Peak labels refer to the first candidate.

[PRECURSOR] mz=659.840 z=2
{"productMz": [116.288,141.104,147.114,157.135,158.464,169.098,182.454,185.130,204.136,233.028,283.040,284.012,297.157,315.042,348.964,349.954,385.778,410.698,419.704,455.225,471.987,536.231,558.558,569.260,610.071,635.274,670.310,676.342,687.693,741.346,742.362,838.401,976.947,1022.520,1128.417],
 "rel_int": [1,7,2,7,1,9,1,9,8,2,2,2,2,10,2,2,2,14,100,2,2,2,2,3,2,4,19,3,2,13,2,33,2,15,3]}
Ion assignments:
- y1, 147.114
- y2, 204.136
- y5, 569.260
- y6, 670.310
- y7, 741.346
- y8, 838.401
- y8++, 419.704
- y9++, 455.225
- y10, 1022.520
- y8-H2O++, 410.698
- int. AP-CO, 141.104
- int. LA-CO, 157.135
- int. AP, 169.098
- int. LA, 185.130
- int. PATSYD, 635.274
Candidate sequences:
1. [+43.0058]-PRLAPATSYDGK - fairly high
Chemical formula: C57H91N17O19
Cleavages seen: 8 of 11
Protein: FHF complex subunit HOOK-interacting protein 2B (FHIP2B, Q86V87)
Position in protein: 519-530
Taxon: Homo sapiens
Observed mass: 1317.665 Da

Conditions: Species: Homo sapiens. Cleavage enzyme: trypsin. The spectra were recorded with HCD fragmentation.